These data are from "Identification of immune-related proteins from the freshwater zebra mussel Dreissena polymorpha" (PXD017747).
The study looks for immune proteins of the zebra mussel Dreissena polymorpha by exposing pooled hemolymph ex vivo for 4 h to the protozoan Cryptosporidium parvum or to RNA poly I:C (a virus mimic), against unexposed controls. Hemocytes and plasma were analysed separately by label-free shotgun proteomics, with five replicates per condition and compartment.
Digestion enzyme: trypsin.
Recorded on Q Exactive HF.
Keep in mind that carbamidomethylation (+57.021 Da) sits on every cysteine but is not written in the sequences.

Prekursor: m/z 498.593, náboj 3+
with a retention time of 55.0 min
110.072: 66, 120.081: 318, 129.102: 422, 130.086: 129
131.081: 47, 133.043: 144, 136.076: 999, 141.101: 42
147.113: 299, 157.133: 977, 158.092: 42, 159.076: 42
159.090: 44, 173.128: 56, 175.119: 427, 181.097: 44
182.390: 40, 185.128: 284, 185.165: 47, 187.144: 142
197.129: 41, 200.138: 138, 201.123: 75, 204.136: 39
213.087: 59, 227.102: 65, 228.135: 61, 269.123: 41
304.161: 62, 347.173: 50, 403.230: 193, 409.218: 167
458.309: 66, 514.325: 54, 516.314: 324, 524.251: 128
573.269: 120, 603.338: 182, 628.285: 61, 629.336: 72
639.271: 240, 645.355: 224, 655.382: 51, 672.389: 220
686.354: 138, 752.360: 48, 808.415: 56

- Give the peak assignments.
  y1 +R (175.119), y2 +E (304.161), y3 +V (403.230), y4 +L (516.314), y5 +E (645.355), y6 +Y (808.415), b2 +KA (200.138), b3 +M(+15.99) (347.173), b5 +PE (573.269), b6 +L (686.354), y1-NH3 (158.092), imm(Y) (136.076)

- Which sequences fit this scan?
  KAM(+15.99)PELYELVER
Certainty: 99%
Also possible: none found